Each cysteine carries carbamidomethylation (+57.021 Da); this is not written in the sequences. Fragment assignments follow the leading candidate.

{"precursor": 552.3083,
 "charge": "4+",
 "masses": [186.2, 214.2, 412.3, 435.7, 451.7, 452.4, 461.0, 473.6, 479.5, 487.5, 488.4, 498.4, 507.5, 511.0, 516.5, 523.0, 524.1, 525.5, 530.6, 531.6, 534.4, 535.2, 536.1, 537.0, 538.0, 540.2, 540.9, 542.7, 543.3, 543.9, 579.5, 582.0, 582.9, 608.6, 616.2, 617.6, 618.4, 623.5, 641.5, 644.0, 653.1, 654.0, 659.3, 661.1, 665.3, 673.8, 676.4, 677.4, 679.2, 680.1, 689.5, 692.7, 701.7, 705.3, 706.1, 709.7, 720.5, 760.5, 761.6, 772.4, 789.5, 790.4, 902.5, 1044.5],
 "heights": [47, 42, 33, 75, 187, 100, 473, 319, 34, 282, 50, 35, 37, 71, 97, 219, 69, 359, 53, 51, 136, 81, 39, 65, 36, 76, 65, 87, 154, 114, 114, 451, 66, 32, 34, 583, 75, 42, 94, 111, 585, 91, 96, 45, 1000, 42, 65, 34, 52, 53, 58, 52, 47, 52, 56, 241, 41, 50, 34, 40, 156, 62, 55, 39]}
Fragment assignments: 186.2: a2, 214.2: b2, 461.0: y8^2, 473.6: y13^3, 487.5: b9^2, 523.0: b10^2, 525.5: y9^2, 579.5: b11^2, 582.0: y10^2, 617.6: y11^2, 644.0: b12^2 or y12-H2O^2, 653.1: y12^2, 659.3: b6-NH3 or y18-H2O^3, 665.3: y18^3, 676.4: b6, 677.4: b6 M+1, 709.7: y13^2, 772.4: b7-NH3, 789.5: b7, 790.4: b7 M+1, 1044.5: b10
Putative peptide: NVFDEAILAALEPPEPPKKK
Est. probability: 99%
Elemental formula: C102H164N24O30 | Explained intensity: 65% | Backbone bonds with an ion: 8 of 19 | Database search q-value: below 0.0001 | Observed mass: 2205.204 Da | Stretches of unproven order: N1-V2, F3-A6, P13-K20

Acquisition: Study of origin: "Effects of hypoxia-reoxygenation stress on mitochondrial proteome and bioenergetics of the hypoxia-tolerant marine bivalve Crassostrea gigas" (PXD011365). Sample: Magallana gigas. Digest: trypsin. Fragment m/z values are accurate only to about 0.5.